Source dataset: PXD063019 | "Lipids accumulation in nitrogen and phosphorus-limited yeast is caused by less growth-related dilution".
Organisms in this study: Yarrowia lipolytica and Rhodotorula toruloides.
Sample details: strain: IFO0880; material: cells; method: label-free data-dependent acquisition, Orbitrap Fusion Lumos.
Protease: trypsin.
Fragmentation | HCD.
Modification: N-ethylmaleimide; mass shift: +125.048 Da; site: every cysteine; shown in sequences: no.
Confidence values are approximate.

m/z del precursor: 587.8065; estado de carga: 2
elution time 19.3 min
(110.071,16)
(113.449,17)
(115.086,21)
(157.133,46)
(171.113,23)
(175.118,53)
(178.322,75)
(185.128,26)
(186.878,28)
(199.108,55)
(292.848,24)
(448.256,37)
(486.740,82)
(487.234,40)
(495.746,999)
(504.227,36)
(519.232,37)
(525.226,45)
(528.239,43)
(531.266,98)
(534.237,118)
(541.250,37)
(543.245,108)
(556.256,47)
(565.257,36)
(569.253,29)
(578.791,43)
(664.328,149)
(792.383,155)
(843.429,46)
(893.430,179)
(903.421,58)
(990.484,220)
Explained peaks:
mz,ion
157.133,a2+
171.113,internal PT-CO
175.118,y1+
185.128,b2+
199.108,internal PT
486.740,y9-H2O++
487.234,y9-NH3++
495.746,y9++
531.266,y10++
543.245,internal PTQSE
664.328,y6+
792.383,y7+
893.430,y8+
990.484,y9+
Best candidate: LAPTQSETTAR
Certainty: 0.99
Other contenders: none
Formula: C48H83N15O19
Mass error: -0.4 ppm
Observed mass: 1173.598 Da
Termini: one end was not made by the enzyme
Residues whose order the peaks leave open: S6-A10